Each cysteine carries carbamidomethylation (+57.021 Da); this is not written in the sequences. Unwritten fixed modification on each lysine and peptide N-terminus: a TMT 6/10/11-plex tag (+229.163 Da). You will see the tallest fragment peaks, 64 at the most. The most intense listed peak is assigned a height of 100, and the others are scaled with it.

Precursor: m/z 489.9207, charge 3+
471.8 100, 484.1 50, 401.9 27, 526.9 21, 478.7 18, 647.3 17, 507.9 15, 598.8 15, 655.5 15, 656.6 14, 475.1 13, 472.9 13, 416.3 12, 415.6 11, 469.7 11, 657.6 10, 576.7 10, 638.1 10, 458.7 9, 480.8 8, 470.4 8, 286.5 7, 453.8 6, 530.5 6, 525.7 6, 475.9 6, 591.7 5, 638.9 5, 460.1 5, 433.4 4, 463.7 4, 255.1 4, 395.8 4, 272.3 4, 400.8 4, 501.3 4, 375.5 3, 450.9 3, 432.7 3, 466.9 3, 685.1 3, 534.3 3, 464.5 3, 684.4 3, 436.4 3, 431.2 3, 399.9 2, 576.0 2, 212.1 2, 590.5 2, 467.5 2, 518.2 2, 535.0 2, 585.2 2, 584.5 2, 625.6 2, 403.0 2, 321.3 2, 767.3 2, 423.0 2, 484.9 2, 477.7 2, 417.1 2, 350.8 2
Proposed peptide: ADREEHTQPR
Confidence: 99%
Chemical formula: C57[13C]4H99N20[15N]O21; Mass error: -1.8 ppm; Explained intensity: 15%; Neutral mass: 1466.740 Da
Marked peaks:
- y8 2+, 526.9
- b9 2+, 647.3
- b8 2+, 598.8
- b2, 416.3
- b5 2+, 415.6
- y2, 272.3
- y4, 501.3

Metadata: Taxon: Rattus norvegicus. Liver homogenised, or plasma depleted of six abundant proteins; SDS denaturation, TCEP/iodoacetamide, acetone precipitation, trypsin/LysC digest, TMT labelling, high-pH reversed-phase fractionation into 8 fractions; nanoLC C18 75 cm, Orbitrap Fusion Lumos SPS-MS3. Sample details: strain: Han Wistar (RjHan:WI); time: 12 weeks on diet; diet: CDAA and CSAA animals mixed in one TMT plex. Proteins were proteolysed with trypsin. For these measurements the instrument was Orbitrap Fusion Lumos and fragmentation was done by CID. Fragment masses are of low resolution, good to about 0.5 m/z.